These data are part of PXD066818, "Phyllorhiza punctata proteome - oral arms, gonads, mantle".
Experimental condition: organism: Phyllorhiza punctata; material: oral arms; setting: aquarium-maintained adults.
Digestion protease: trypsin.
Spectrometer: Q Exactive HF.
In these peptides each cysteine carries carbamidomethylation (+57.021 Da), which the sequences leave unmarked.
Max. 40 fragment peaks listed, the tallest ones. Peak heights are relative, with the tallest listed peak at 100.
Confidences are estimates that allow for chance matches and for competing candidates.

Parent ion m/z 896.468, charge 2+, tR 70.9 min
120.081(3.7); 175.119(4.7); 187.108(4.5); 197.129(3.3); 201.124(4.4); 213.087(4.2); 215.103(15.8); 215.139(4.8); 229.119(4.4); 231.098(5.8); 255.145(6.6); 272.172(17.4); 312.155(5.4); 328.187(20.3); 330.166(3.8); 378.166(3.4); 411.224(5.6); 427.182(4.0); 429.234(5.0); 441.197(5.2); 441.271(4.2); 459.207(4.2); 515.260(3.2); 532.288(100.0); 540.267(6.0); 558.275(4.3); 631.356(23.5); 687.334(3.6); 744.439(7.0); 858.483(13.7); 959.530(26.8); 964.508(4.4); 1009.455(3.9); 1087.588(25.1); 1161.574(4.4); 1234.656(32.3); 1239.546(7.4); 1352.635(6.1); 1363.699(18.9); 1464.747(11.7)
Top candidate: VDLTEFQTNLVPYPR
P(correct): 80%
Runners-up: VDITEFQTNLVPYPR, probability 15%
Leucine and isoleucine cannot be told apart here.
Neutral mass: 1790.921 Da
Peaks accounted for under the best match: F immonium (120.081), y1 (175.119), a2 (187.108), int VP (197.129), int DL-CO (201.124), int TE-H2O (213.087), b2 (215.103), int LT (215.139), int DL (229.119), int TE (231.098), y2-NH3 (255.145), y2 (272.172), int DLT-H2O (312.155), b3 (328.187), int DLT (330.166), int TEF (378.166), b4-H2O (411.224), b4 (429.234), int DLTE (459.207), y4-NH3 (515.260), y4 (532.288), b5-H2O (540.267), b5 (558.275), y5 (631.356), b6-H2O (687.334), y6 (744.439), y7 (858.483), y8 (959.530), y9 (1087.588), b10 (1161.574), y10 (1234.656), y11 (1363.699), y12 (1464.747)